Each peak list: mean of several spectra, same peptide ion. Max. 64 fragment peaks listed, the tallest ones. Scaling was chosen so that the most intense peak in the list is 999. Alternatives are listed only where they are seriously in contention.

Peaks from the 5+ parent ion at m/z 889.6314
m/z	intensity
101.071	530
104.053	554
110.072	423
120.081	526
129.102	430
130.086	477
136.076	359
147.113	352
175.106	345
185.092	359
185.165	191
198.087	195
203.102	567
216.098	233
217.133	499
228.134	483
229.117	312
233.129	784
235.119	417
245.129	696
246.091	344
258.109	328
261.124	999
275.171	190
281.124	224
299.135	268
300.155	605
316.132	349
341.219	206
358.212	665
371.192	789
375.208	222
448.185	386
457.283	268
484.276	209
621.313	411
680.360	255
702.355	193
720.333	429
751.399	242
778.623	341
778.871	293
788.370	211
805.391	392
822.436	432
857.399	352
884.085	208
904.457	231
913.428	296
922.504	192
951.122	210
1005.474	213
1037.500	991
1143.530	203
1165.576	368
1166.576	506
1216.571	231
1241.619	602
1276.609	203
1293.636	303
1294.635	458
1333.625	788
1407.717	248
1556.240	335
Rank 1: TTMNPFLVQSTLPYLAPHFDQIAN(+0.98)HHYRPAFDEGMQQK (high)
From protein: Dipeptidyl carboxypeptidase (dcp, P24171)
Position in protein: 2-39
Taxon: Escherichia coli
Interpreted peaks: [(101.071, "immonium Q"), (104.053, "immonium M"), (110.072, "immonium H"), (120.081, "immonium F"), (129.102, "y1-H2O"), (130.086, "y1-NH3"), (136.076, "immonium Y"), (147.113, "y1"), (175.106, "a2"), (185.092, "b2-H2O"), (203.102, "b2"), (275.171, "y2"), (300.155, "int(IAN(+0.98))"), (316.132, "b3-H2O"), (341.219, "int(LVQ)"), (358.212, "int(PFL)"), (448.185, "b4"), (457.283, "int(PFLV)"), (720.333, "y6"), (788.370, "b7-NH3"), (805.391, "b7"), (857.399, "y21+++"), (904.457, "b8"), (913.428, "y23+++"), (951.122, "y24+++"), (1005.474, "y25+++"), (1143.530, "y19++"), (1293.636, "b23++"), (1556.240, "y26++")]

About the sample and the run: Sample species: Escherichia coli. Spectra were acquired by HCD fragmentation.